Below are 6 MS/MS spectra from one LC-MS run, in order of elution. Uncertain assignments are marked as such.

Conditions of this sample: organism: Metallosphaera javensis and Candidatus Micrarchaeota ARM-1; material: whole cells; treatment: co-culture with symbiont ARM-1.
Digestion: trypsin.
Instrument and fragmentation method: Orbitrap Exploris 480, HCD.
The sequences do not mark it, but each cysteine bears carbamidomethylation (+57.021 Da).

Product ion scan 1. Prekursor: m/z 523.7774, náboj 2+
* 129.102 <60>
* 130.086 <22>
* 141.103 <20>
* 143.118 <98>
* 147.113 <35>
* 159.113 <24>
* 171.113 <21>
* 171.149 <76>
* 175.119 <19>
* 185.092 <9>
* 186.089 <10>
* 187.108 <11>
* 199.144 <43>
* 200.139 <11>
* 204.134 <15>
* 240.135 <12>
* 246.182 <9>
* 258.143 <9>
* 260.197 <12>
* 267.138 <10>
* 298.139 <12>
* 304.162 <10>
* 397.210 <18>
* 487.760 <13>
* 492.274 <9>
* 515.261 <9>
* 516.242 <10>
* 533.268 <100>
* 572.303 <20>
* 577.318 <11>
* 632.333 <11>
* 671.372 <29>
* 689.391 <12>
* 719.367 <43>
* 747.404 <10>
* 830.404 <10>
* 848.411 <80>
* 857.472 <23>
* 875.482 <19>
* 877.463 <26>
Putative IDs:
1. VVSEKNEGGK (prob. 0.75)
Peak identities: 129.102 (y1-H2O), 130.086 (y1-NH3), 147.113 (y1), 171.149 (a2), 187.108 (y2-NH3), 199.144 (b2), 204.134 (y2), 397.210 (b4-H2O), 515.261 (precursor-NH3++), 632.333 (y6), 830.404 (y8-H2O), 848.411 (y8)

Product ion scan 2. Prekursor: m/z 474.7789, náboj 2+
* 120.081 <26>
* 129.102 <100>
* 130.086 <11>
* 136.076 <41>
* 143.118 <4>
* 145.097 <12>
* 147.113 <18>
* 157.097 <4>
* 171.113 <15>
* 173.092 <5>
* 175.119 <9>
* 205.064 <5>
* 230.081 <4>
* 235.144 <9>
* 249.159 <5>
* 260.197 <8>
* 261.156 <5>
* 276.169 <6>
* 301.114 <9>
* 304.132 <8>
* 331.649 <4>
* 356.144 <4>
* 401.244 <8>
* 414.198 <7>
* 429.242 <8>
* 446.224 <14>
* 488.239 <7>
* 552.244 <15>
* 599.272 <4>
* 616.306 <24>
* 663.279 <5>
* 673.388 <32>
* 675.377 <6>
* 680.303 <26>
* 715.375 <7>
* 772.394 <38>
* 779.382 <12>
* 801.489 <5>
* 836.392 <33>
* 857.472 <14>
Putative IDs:
1. FKGQDLLK (prob. 0.70)
Peak identities: 120.081 (imm(F)), 129.102 (y1-H2O), 130.086 (y1-NH3), 147.113 (y1), 260.197 (y2), 276.169 (b2), 401.244 (y7++), 673.388 (y6), 801.489 (y7)

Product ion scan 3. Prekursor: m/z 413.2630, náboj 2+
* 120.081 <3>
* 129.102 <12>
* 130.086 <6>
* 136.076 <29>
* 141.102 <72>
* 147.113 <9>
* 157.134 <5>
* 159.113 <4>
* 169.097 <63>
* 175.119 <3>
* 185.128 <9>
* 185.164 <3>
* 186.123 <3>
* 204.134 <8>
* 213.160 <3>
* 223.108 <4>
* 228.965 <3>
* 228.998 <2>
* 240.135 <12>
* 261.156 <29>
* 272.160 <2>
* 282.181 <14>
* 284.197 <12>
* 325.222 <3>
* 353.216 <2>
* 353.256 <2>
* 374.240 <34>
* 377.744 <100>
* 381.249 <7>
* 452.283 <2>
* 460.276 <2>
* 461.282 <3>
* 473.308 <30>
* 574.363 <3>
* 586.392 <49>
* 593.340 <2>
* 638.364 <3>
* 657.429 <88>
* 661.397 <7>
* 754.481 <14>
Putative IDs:
1. [Gln->pyro-Glu]-QKLVLNK (prob. 0.85)
Calculated monoisotopic mass: 824.5120 Da
Backbone bonds with an ion: 5 of 6
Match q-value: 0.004
Peak identities: 129.102 (y1-H2O), 130.086 (y1-NH3), 147.113 (y1), 223.108 (b2-NH3), 240.135 (b2), 261.156 (y2), 325.222 (a3), 353.216 (b3), 374.240 (y3), 452.283 (b4), 473.308 (y4), 586.392 (y5), 661.397 (b6-H2O)

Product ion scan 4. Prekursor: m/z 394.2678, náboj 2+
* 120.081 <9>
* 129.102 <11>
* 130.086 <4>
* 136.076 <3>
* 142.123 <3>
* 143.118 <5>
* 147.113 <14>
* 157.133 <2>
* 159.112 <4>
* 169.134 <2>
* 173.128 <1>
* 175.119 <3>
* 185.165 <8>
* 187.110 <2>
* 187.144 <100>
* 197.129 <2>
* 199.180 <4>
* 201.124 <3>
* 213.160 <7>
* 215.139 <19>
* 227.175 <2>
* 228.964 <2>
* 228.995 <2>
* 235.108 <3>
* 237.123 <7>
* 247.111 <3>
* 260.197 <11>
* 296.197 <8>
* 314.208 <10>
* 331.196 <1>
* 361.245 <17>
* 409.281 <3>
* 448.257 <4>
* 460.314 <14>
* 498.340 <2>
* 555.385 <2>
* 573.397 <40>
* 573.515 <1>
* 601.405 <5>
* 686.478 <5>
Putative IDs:
1. TLLVTLK (prob. 0.95)
Calculated monoisotopic mass: 786.5215 Da
Backbone bonds with an ion: 6 of 6
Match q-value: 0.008
Peak identities: 129.102 (y1-H2O), 130.086 (y1-NH3), 147.113 (y1), 173.128 (int VT-CO), 185.165 (int LV-CO), 187.144 (a2), 197.129 (b2-H2O), 199.180 (int LL-CO), 201.124 (int VT), 213.160 (int LV), 215.139 (b2), 227.175 (int LL), 260.197 (y2), 296.197 (int LVT-H2O), 314.208 (int LVT), 361.245 (y3), 409.281 (b4-H2O), 460.314 (y4), 555.385 (y5-H2O), 573.397 (y5), 686.478 (y6)

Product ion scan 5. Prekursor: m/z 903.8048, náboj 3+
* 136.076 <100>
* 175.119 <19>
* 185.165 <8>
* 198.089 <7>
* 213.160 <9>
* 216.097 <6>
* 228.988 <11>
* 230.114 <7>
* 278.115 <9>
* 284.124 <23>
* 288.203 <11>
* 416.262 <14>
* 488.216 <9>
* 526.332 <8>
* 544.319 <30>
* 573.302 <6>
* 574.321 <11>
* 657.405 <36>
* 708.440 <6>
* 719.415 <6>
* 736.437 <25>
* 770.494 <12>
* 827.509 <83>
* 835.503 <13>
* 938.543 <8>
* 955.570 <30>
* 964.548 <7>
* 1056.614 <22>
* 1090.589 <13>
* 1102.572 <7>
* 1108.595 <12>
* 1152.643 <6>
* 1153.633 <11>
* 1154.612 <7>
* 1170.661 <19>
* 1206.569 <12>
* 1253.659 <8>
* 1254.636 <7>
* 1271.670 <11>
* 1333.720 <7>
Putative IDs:
1. VLVNM[Oxidation]NLVEGQYYNTQGLLQQLR (prob. 0.99)
Calculated monoisotopic mass: 2708.3956 Da
Backbone bonds with an ion: 13 of 22
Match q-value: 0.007
Peak identities: 136.076 (imm(Y)), 175.119 (y1), 185.165 (a2), 198.089 (int NT-H2O), 213.160 (b2), 216.097 (int NT), 230.114 (int TQ), 278.115 (int YN), 288.203 (y2), 416.262 (y3), 544.319 (y4), 573.302 (b5), 657.405 (y5), 736.437 (b7-CH4SO), 770.494 (y6), 827.509 (y7), 835.503 (b8-CH4SO), 938.543 (y8-NH3), 955.570 (y8), 964.548 (b9-CH4SO), 1056.614 (y9), 1152.643 (y10-H2O), 1153.633 (y10-NH3), 1170.661 (y10), 1333.720 (y11)

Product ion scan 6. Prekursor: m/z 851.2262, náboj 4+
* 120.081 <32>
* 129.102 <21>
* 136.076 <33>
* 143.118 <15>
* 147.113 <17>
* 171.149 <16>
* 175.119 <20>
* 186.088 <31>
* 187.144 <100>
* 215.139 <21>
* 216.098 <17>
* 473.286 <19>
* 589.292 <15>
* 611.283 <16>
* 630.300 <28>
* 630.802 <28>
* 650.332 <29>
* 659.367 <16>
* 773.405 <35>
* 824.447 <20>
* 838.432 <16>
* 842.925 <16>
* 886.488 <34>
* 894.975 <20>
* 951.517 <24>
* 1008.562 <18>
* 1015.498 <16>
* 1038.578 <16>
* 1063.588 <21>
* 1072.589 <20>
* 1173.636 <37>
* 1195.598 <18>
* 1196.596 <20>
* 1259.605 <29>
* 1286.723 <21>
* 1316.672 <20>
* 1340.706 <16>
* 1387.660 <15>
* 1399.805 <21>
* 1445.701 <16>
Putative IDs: unassigned